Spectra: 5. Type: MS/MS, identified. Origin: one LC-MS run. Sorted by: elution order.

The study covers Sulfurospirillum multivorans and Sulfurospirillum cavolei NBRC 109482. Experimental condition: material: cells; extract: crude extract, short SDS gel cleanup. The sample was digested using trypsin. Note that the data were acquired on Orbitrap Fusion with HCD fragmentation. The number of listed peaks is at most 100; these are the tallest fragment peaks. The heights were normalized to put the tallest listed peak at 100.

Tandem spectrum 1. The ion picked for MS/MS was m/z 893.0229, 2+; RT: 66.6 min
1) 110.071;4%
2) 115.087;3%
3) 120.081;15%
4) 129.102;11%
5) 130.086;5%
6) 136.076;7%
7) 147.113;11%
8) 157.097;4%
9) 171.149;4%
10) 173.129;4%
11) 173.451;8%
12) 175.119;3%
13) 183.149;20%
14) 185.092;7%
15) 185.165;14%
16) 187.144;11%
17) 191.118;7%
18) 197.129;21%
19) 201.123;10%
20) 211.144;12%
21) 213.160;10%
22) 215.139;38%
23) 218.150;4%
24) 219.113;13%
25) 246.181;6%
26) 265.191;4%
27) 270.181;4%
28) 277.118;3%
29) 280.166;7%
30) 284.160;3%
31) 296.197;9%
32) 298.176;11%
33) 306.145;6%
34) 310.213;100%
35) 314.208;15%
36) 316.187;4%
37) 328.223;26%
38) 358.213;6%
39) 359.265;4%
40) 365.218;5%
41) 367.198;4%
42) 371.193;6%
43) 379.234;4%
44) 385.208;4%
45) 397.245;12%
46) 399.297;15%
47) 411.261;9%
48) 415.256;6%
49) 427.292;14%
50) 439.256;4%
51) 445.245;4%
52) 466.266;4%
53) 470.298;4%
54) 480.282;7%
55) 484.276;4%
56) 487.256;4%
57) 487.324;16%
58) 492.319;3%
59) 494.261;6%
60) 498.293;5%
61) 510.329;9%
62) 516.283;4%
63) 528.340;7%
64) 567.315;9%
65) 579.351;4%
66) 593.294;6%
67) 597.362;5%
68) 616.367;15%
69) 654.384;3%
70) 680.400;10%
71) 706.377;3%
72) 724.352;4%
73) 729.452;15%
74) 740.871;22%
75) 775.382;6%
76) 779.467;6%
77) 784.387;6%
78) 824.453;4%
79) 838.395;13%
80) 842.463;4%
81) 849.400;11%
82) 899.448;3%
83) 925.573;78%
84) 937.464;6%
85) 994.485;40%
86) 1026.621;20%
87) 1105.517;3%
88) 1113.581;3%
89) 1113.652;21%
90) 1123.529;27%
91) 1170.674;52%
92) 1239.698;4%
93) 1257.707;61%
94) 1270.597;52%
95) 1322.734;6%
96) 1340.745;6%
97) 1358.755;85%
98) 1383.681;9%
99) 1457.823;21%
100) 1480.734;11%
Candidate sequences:
- LTIVTSGSTPVLEQIVK, 0.99
Precursor error: +1.0 ppm | Explained intensity: 65% | Organism: Sulfurospirillum multivorans
Fragment assignments:
- 147.11: y1
- 246.18: y2
- 359.27: y3
- 487.32: y4
- 616.37: y5
- 729.45: y6
- 925.57: y8
- 1026.62: y9
- 1113.65: y10
- 1170.67: y11
- 1257.71: y12
- 1358.76: y13
- 1457.82: y14
- 215.14: b2
- 328.22: b3
- 427.29: b4
- 528.34: b5
- 129.10: y1-H2O
- 130.09: y1-NH3
- 470.30: y4-NH3
- 1239.70: y12-H2O
- 1340.75: y13-H2O
- 197.13: b2-H2O
- 310.21: b3-H2O
- 510.33: b5-H2O
- 597.36: b6-H2O
- 654.38: b7-H2O
- 842.46: b9-H2O
- 187.14: a2
- 399.30: a4
- 173.13: int(VT-CO)
- 185.17: int(IV-CO)
- 201.12: int(VT)
- 213.16: int(IV)
- 280.17: int(TPV-H2O)
- 296.20: int(TIV-H2O)
- 298.18: int(TPV)
- 314.21: int(TIV)
- 371.19: int(LEQ)
- 385.21: int(STPV)
- 411.26: int(TPVL)
- 415.26: int(TIVT)
- 439.26: int(PVLE)
- 484.28: int(LEQI)
- 567.32: int(PVLEQ)
- 680.40: int(PVLEQI)
Apparently also in the isolation window: FASPIFEGVNTEEFAK [z=2] - y2 218.15, b2 219.11, b3 306.15, y3 365.22, y4 494.26, b5 516.28, y6 724.35, y7 838.40, y8 937.46, y9 994.49, y10 1123.53, y11 1270.60, y12 1383.68, y13 1480.73

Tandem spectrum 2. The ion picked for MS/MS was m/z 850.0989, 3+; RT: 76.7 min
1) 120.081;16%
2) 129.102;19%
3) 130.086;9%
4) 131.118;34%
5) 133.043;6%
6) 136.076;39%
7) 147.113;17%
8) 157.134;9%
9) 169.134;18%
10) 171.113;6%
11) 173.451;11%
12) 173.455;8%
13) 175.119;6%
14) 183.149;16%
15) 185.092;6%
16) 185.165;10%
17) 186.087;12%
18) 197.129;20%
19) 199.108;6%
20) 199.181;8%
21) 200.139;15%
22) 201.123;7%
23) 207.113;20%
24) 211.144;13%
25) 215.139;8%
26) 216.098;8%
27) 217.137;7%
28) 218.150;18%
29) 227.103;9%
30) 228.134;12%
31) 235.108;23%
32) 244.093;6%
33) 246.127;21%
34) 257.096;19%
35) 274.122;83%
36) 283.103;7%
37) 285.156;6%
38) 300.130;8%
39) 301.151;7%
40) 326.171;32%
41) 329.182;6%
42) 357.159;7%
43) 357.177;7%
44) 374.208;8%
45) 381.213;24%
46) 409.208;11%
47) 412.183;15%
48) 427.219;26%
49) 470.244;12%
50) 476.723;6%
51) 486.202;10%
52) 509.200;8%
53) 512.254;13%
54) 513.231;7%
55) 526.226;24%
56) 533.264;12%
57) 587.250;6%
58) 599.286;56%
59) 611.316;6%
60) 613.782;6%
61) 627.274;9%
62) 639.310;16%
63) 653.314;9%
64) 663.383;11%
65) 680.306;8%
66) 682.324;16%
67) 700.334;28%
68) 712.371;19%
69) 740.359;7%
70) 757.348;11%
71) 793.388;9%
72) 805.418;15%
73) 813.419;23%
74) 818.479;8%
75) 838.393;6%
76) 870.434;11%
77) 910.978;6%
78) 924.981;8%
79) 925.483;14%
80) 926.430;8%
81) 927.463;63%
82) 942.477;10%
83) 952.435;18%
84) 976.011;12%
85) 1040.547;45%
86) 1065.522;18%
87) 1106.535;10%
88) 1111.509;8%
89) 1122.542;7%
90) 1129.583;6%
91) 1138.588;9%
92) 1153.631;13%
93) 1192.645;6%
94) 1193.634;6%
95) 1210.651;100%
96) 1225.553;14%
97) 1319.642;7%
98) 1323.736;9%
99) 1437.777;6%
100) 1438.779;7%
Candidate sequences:
- IC[+57.0215]PVETPEGQNIGLINTLSMYAK, 0.99
Precursor error: +1.4 ppm | Explained intensity: 70% | Organism: Sulfurospirillum multivorans
Fragment assignments:
- 147.11: y1
- 218.15: y2
- 381.21: y3
- 512.25: y4
- 712.37: y6
- 813.42: y7
- 927.46: y8
- 1040.55: y9
- 1153.63: y10
- 1210.65: y11
- 1323.74: y12
- 1437.78: y13
- 924.98: y17^2
- 274.12: b2
- 470.24: b4
- 599.29: b5
- 700.33: b6
- 926.43: b8
- 1111.51: b10
- 1225.55: b11
- 129.10: y1-H2O
- 130.09: y1-NH3
- 200.14: y2-H2O
- 201.12: y2-NH3
- 1192.65: y11-H2O
- 1193.63: y11-NH3
- 1129.58: y21-NH3^2
- 682.32: b6-H2O
- 246.13: a2
- 169.13: int(PV-CO)
- 171.11: int(IG)
- 186.09: int(GQ)
- 197.13: int(PV)
- 199.11: int(TP)
- 207.11: int(YA-CO)
- 215.14: int(TL)
- 216.10: int(NT)
- 227.10: int(PE)
- 228.13: int(NI)
- 235.11: int(YA)
- 285.16: int(NIG)
- 300.13: int(GQN)
- 326.17: int(PVE)
- 329.18: int(INT)
- 357.16: int(C[+57.0215]PV)
- 412.18: int(PEGQ)
- 427.22: int(PVET)
- 486.20: int(C[+57.0215]PVE)
- 526.23: int(PEGQN)
- 639.31: int(PEGQNI)
- 653.31: int(PVETPE)
- 133.04: immonium C(cam)
- 136.08: immonium Y
- 925.48: y17^2 iso1
- 1438.78: y13 iso1

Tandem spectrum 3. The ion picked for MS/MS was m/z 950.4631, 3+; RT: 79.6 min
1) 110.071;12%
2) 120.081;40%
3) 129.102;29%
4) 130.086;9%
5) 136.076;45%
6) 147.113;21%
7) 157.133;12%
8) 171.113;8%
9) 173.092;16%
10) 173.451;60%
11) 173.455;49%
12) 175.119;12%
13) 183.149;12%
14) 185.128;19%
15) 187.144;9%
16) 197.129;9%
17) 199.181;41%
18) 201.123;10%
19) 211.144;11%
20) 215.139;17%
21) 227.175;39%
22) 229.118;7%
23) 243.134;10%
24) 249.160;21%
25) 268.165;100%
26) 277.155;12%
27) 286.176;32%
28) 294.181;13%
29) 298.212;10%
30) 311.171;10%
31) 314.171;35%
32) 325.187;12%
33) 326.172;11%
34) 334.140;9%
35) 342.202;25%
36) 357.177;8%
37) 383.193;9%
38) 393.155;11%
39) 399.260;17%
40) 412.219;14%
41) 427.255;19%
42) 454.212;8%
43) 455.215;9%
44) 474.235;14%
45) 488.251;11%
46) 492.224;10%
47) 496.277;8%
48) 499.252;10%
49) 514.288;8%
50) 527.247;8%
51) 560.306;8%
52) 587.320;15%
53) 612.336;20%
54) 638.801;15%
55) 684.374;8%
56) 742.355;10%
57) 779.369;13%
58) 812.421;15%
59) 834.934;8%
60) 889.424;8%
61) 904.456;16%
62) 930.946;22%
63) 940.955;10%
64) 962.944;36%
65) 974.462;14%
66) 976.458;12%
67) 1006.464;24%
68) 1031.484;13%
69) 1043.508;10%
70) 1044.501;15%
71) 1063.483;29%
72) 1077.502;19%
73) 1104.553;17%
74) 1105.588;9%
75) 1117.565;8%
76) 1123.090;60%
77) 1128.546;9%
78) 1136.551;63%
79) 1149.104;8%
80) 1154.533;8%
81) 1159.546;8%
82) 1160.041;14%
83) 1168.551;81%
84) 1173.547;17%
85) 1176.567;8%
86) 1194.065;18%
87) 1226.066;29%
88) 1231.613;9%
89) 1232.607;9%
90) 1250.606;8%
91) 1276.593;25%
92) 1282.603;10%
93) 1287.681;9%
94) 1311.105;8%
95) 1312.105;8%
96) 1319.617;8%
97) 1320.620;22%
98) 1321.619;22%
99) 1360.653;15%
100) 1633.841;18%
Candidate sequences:
- ATIIDPLNSPLM[+15.9949]DEFVTSFYEM[+15.9949]RK, 0.99
Precursor error: +0.4 ppm | Explained intensity: 45% | Organism: Sulfurospirillum multivorans
Fragment assignments:
- 147.11: y1
- 742.36: y5
- 889.42: y6
- 976.46: y7
- 1077.50: y8
- 1176.57: y9
- 962.94: y15^2
- 1006.46: y16^2
- 1063.48: y17^2
- 1168.55: y19^2
- 1226.07: y20^2
- 1282.60: y21^2
- 173.09: b2
- 286.18: b3
- 399.26: b4
- 514.29: b5
- 129.10: y1-H2O
- 130.09: y1-NH3
- 1159.55: y9-NH3
- 930.95: y15-CH4SO^2
- 974.46: y16-CH4SO^2
- 1031.48: y17-CH4SO^2
- 1136.55: y19-CH4SO^2
- 1160.04: y19-NH3^2
- 1194.07: y20-CH4SO^2
- 1250.61: y21-CH4SO^2
- 268.17: b3-H2O
- 496.28: b5-H2O
- 325.19: int(PLN)
- 326.17: int(IDP)
- 342.20: int(IID)
- 412.22: int(PLNS)
- 120.08: immonium F
- 136.08: immonium Y

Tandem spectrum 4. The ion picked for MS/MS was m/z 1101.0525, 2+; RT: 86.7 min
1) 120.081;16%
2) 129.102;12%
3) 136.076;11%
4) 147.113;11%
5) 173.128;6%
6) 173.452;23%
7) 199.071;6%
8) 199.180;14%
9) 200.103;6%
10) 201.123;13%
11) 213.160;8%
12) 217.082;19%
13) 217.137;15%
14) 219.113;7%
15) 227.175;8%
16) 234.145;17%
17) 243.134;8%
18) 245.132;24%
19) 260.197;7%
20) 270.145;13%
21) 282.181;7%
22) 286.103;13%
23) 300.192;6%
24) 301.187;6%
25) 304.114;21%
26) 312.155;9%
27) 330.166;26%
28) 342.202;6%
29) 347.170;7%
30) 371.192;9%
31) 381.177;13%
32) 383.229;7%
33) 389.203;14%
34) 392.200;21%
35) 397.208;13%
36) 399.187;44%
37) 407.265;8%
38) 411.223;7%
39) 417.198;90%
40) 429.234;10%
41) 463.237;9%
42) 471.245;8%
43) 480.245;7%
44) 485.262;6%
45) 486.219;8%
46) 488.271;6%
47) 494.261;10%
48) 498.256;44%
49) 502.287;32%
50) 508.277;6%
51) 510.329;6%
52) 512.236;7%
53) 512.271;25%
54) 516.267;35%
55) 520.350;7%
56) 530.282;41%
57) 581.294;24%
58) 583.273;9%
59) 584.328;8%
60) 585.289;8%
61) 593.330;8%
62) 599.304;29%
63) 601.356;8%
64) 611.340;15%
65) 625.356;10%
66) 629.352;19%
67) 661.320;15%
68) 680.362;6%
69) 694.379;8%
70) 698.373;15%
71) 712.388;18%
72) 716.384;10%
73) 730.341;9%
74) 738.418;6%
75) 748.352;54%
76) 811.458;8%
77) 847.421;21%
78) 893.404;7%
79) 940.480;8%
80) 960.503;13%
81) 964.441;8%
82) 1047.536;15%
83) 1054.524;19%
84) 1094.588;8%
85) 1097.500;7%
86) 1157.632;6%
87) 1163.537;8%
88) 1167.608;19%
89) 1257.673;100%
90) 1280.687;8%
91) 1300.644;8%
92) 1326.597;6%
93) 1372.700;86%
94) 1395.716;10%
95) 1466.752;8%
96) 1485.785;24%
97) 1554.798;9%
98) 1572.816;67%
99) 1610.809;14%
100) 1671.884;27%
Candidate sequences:
- MLFAQGSADIINSDSMLFLK, 0.90
Precursor error: -0.2 ppm | Explained intensity: 14% | Organism: Sulfurospirillum multivorans
Fragment assignments:
- 147.11: y1
- 260.20: y2
- 407.27: y3
- 520.35: y4
- 738.42: y6
- 940.48: y8
- 1054.52: y9
- 1167.61: y10
- 1280.69: y11
- 1395.72: y12
- 1466.75: y13
- 1610.81: y15
- 245.13: b2
- 392.20: b3
- 463.24: b4
- 129.10: y1-H2O
- 217.14: a2
- 120.08: immonium F

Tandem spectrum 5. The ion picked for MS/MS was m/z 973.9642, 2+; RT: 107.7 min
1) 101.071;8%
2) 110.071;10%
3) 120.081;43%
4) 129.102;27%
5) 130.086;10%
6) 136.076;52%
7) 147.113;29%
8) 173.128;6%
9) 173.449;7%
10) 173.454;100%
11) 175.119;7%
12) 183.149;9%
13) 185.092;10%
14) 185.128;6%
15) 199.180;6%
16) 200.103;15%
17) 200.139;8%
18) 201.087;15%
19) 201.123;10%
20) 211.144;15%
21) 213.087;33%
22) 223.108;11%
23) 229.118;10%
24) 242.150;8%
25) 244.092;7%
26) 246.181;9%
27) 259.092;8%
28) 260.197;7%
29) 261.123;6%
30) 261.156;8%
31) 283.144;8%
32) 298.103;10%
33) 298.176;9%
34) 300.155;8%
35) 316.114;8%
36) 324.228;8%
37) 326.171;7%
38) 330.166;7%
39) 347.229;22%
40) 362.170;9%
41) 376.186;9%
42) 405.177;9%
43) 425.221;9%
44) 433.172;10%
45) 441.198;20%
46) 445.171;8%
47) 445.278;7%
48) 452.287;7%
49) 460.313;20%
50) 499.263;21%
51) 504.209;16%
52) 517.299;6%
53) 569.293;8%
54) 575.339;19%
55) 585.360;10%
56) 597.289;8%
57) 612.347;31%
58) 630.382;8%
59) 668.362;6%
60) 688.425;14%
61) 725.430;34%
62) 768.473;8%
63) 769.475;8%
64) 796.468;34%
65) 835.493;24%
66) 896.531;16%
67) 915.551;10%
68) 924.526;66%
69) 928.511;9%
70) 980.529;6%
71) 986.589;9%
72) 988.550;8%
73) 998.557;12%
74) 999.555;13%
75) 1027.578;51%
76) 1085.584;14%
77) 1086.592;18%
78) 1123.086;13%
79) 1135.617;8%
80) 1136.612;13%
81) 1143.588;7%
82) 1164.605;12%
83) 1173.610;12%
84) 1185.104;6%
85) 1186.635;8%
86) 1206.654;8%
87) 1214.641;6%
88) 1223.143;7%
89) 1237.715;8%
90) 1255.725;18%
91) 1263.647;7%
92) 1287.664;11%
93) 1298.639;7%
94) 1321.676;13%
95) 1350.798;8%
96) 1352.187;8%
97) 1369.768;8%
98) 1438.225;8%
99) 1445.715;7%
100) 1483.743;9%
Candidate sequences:
- EADFYDAFMQVIEQIK, 0.99
Precursor error: +0.3 ppm | Explained intensity: 19% | Organism: Sulfurospirillum multivorans
Fragment assignments:
- 147.11: y1
- 260.20: y2
- 517.30: y4
- 630.38: y5
- 988.55: y8
- 1135.62: y9
- 1206.65: y10
- 1321.68: y11
- 201.09: b2
- 316.11: b3
- 129.10: y1-H2O
- 130.09: y1-NH3
- 298.10: b3-H2O
- 445.17: b4-H2O
- 101.07: immonium Q
- 120.08: immonium F
- 136.08: immonium Y